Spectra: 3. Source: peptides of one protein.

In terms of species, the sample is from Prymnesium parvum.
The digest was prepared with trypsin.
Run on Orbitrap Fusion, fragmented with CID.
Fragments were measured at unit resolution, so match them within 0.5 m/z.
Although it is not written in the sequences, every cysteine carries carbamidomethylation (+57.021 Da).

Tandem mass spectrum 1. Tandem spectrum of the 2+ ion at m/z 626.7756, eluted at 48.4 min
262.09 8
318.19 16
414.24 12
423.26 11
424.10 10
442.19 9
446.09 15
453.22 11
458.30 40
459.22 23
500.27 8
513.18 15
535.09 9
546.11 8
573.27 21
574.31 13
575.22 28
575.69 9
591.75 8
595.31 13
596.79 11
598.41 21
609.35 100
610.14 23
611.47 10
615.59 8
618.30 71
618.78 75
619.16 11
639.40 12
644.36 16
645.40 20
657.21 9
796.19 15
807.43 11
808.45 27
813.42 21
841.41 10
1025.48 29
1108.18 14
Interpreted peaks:
mz,ion
262.09,y2+
458.30,y4+
573.27,y5+
644.36,y6+
807.43,y7+
446.09,b4+
609.35,b5+
Best match: LDGCYADPVDK, probability 0.99

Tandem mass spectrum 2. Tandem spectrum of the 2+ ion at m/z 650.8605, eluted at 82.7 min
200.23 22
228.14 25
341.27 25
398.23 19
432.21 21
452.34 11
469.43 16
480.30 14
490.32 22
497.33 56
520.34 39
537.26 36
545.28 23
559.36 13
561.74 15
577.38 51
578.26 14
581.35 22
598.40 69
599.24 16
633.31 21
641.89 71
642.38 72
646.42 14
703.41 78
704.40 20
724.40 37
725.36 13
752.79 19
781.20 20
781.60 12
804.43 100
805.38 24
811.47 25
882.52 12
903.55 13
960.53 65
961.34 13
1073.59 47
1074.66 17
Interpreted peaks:
mz,ion
432.21,y4+
545.28,y5+
646.42,y6+
703.41,y7+
804.43,y8+
903.55,y9+
452.34,y9++
960.53,y10+
1073.59,y11+
537.26,y11++
228.14,b2+
341.27,b3+
398.23,b4+
497.33,b5+
598.40,b6+
480.30,b5-NH3+
581.35,b6-NH3+
200.23,a2+
469.43,a5+
641.89,precursor-H2O++
599.24,b6+ isotope
704.40,y7+ isotope
805.38,y8+ isotope
961.34,y10+ isotope
1074.66,y11+ isotope
Best match: NILGVTGTLDAAR, probability 0.99

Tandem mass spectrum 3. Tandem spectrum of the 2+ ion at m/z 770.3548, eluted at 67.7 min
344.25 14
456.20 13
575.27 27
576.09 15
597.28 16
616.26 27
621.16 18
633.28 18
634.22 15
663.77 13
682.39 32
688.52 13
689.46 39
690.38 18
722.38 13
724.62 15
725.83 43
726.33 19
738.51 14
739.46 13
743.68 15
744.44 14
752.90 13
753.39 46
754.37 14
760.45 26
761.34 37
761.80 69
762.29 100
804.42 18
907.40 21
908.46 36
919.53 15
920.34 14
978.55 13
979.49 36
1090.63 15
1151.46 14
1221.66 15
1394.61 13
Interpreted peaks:
mz,ion
575.27,y5+
689.46,y6+
760.45,y7+
907.40,y8+
978.55,y9+
663.77,y12++
344.25,b3+
633.28,b6+
616.26,b6-NH3+
761.80,precursor-H2O++
690.38,y6+ isotope
Best match: TLESMAFANGQQDK, probability 0.99

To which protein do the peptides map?
Uncharacterized protein (AB1Y20_012243, A0AB34IP83).